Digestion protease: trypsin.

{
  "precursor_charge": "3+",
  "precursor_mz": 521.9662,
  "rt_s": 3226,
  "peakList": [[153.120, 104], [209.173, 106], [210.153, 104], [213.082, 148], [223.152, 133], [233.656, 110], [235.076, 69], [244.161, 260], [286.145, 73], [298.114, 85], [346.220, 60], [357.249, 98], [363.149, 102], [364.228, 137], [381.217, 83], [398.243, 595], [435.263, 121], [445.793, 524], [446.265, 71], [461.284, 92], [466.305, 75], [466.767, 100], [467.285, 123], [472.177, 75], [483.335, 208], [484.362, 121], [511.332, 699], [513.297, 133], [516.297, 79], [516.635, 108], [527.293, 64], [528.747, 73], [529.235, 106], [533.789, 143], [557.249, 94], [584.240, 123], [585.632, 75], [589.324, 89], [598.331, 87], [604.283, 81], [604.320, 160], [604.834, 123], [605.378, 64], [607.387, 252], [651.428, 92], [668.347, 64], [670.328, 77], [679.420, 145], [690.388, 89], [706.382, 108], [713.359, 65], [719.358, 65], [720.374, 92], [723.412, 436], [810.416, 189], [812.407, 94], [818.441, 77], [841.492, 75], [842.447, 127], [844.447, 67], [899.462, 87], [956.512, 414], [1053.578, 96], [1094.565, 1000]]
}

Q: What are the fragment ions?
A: 244.16 [y2 +PK]; 357.25 [y3 +L]; 607.39 [y5 +HL]; 841.49 [y7 +YA]; 956.51 [y8 +D]; 1053.58 [y9 +P]; 527.29 [y9++]; 398.24 [b3 +RIQ]; 511.33 [b4 +I]; 723.41 [b6 +PD]; 1094.57 [b9 +YAH]; 604.32 [b10++ +L]; 381.22 [b3-NH3]; 706.38 [b6-NH3]; 483.34 [a4]; 516.30 [p-NH3+++]; 461.28 [int HLLP]; 584.24 [int PDYAH]; 516.64 [p-NH3+++ 13C]

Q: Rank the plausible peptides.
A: RIQIPDYAHLLPK
Est. probability: 99%
Other contenders: none close

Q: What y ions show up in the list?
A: y2, y3, y5, y7, y8 and y9.

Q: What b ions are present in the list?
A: b3, b4, b6, b9 and b10.

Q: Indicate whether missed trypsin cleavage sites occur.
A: n = 1; after R1.